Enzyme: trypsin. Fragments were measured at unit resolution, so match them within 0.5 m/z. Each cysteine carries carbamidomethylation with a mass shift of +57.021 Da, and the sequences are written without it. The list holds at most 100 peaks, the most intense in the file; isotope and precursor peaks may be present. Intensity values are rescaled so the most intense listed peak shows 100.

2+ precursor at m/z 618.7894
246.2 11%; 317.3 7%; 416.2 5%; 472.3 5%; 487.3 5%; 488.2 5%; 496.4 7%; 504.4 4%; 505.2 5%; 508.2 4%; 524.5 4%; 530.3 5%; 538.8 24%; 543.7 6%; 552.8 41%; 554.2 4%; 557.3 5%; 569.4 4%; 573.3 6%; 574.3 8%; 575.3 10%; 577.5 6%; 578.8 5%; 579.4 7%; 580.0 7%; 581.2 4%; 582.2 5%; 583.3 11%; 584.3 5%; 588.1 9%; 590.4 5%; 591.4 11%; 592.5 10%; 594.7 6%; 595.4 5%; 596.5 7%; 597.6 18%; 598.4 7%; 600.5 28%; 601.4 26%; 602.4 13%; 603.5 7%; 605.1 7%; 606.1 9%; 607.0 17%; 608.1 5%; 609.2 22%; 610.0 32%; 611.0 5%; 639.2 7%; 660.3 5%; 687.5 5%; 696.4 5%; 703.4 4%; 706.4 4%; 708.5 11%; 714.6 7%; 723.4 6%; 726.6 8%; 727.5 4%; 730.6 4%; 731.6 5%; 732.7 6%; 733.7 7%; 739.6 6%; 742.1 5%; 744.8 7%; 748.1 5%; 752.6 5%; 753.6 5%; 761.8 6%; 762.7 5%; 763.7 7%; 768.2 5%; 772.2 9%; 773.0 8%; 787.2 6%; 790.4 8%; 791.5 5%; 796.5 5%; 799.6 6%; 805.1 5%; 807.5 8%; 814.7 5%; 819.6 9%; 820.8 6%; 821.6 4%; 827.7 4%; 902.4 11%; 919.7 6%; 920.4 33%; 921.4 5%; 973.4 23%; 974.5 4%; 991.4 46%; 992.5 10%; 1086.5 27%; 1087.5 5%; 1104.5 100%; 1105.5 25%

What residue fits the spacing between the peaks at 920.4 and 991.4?
A difference of 71.0 is observed; it matches alanine (A), residue mass 71.0.

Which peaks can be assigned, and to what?
246.2: y2 +IN, 317.3: y3 +A, 992.5: y8, 920.4: b7, 991.4: b8 +A, 1104.5: b9 +I, 552.8: b9++, 505.2: b4-H2O, 902.4: b7-H2O, 973.4: b8-H2O, 1086.5: b9-H2O, 610.0: parent-H2O++, 921.4: b7 isotope, 974.5: b8-H2O isotope, 1087.5: b9-H2O isotope, 1105.5: b9 isotope

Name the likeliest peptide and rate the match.
EDFMHFLAIN - near certain, 99%

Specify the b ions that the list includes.
b7, b8 and b9.

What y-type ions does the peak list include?
y2, y3 and y8.

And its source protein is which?
2-hydroxyacyl-CoA lyase 2 (A0A8W8MXH2), residues 450 to 459; the same sequence is also encoded elsewhere (other genes: 2).

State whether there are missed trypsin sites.
None present.